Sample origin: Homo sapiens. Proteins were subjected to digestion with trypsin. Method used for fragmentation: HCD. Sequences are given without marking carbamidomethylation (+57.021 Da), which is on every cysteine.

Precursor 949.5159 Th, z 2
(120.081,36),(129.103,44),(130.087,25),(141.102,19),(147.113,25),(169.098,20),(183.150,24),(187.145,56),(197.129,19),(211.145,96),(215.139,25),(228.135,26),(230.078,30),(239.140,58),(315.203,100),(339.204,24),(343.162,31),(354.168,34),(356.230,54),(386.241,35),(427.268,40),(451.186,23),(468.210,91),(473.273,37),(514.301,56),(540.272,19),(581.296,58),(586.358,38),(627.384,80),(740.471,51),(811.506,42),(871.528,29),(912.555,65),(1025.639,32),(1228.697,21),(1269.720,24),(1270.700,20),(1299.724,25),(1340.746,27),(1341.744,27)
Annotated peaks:
- y1-H2O, 129.103
- y1-NH3, 130.087
- y1, 147.113
- b2-H2O, 239.140
- y3, 315.203
- internal LDN, 343.162
- b3-H2O, 354.168
- y4, 386.241
- b4-H2O, 468.210
- y5, 473.273
- b5-H2O, 581.296
- y6, 586.358
- y9, 871.528
- y13, 1299.724
Best match: [Acetyl]-TLDNLADELTAILSAPAK
Match probability: 90%
Elemental formula: C83H140N20O30
Theoretical neutral mass: 1897.0044 Da
Precursor error: +6.8 ppm
Intensity explained: 40%
From protein: Guanylate-binding protein 6 (GBP6, Q6ZN66)
Organism: Homo sapiens
Neutral mass: 1897.017 Da
Residues the ladder does not order: T1-L5, A6-L9, T10-I12, P16-A17